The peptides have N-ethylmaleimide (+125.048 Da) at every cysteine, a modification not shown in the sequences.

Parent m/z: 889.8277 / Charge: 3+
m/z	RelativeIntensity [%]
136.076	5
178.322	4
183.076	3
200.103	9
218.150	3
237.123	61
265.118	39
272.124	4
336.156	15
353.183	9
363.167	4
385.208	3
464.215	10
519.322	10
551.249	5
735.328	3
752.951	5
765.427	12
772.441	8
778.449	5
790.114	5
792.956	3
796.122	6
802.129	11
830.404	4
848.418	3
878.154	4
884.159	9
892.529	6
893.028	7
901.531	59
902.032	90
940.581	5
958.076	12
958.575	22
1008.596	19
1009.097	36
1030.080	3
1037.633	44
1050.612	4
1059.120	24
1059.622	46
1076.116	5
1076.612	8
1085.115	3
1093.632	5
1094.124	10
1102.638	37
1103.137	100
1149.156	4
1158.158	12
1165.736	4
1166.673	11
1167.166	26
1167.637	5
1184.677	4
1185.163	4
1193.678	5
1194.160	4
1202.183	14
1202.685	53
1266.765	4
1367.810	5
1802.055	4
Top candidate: TYAQSTTIPSLHTTKPPGISALALAK
Confidence in the match: confident, 99%
Molecular formula: C120H199N31O37; Intensity explained: 72%; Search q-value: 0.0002
Interpreted peaks:
m/z 136.076: immonium Y
m/z 200.103: AQ internal
m/z 218.150: y2
m/z 237.123: a2
m/z 265.118: b2
m/z 336.156: b3
m/z 363.167: YAQ internal
m/z 464.215: b4
m/z 519.322: y11++
m/z 551.249: b5
m/z 735.328: b7-H2O
m/z 752.951: y15++
m/z 848.418: b8-H2O
m/z 884.159: precursor-NH3+++
m/z 892.529: y18-H2O++
m/z 893.028: y18-NH3++
m/z 901.531: y18++
m/z 902.032: y18++ 13C
m/z 940.581: y10
m/z 958.076: y19++
m/z 958.575: y19++ 13C
m/z 1008.596: y20++
m/z 1009.097: y20++ 13C
m/z 1037.633: y11
m/z 1050.612: y21-NH3++
m/z 1059.120: y21++
m/z 1059.622: y21++ 13C
m/z 1093.632: y22-H2O++
m/z 1094.124: y22-NH3++
m/z 1102.638: y22++
m/z 1158.158: y23-NH3++
m/z 1165.736: y12
m/z 1166.673: y23++
m/z 1167.166: y23++ 13C
m/z 1193.678: y24-NH3++
m/z 1202.183: y24++
m/z 1266.765: y13
m/z 1367.810: y14
m/z 1802.055: y18

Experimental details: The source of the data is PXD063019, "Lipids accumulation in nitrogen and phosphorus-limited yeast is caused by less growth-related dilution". Species in the dataset: Yarrowia lipolytica and Rhodotorula toruloides. Sample conditions: strain: IFO0880; material: cells; method: label-free data-dependent acquisition, Orbitrap Fusion Lumos. Proteins were subjected to digestion with trypsin. Method used for fragmentation: HCD.